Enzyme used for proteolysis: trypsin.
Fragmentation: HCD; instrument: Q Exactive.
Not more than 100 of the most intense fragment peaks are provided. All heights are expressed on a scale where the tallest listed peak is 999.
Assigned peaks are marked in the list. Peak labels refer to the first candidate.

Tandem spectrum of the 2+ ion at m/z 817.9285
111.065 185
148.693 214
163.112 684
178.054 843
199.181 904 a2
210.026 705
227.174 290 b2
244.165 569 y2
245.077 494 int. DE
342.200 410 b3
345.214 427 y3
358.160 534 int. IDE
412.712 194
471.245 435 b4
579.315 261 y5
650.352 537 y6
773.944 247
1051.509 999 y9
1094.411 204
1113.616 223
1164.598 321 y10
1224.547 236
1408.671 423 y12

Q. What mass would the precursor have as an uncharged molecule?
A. (m/z − 1.00728) × 2 = 1633.842 Da.

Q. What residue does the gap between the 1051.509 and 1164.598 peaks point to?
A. The gap equals 113.089 and corresponds to leucine or isoleucine (L/I), which has a residue mass of 113.084.

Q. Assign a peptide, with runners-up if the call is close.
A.
1. LIDEIC[Carbamidomethyl]QIAAYTPK, confident